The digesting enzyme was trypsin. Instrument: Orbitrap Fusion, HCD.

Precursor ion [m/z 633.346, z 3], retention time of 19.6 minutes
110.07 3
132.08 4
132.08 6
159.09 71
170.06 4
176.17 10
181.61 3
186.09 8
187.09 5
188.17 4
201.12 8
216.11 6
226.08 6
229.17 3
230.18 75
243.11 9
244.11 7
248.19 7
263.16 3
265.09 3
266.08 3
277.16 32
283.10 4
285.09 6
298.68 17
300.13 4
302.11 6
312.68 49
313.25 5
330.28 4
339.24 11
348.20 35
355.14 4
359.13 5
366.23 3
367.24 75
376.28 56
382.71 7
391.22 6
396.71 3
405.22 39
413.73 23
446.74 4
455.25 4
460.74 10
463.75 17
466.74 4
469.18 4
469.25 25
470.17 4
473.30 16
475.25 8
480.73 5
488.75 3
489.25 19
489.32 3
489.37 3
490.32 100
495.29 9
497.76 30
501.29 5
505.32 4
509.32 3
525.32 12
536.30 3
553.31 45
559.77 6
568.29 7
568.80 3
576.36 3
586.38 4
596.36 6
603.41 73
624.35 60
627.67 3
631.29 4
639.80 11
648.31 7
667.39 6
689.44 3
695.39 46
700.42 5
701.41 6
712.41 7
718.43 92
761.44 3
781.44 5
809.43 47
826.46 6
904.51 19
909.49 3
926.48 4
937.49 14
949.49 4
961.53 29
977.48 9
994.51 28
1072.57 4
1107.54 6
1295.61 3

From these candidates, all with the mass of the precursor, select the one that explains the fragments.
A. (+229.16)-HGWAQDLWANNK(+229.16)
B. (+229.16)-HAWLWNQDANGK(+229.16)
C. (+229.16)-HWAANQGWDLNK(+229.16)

C: (+229.16)-HWAANQGWDLNK(+229.16).

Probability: 99%
Fragment annotation: 376.28 = y1; 490.32 = y2; 603.41 = y3; 718.43 = y4; 904.51 = y5; 961.53 = y6; 367.24 = b1; 553.31 = b2; 277.16 = b2 2+; 624.35 = b3; 312.68 = b3 2+; 695.39 = b4; 348.20 = b4 2+; 809.43 = b5; 405.22 = b5 2+; 937.49 = b6; 469.25 = b6 2+; 994.51 = b7; 497.76 = b7 2+; 1295.61 = b9; 648.31 = b9 2+; 473.30 = y2-NH3; 586.38 = y3-NH3; 700.42 = y4-H2O; 701.41 = y4-NH3; 1072.57 = y7-NH3; 536.30 = y7-H2O 2+; 396.71 = b5-NH3 2+; 460.74 = b6-NH3 2+; 977.48 = b7-NH3; 488.75 = b7-H2O 2+; 489.25 = b7-NH3 2+; 639.80 = b9-NH3 2+; 339.24 = a1; 525.32 = a2; 596.36 = a3; 667.39 = a4; 781.44 = a5; 909.49 = a6; 627.67 = precursor-NH3 3+; 186.09 = internal-AN; 216.11 = internal-GW-CO; 243.11 = internal-NQ; 244.11 = internal-GW; 300.13 = internal-NQG; 302.11 = internal-WD; 359.13 = internal-GWD; 110.07 = imm. H; 159.09 = imm. W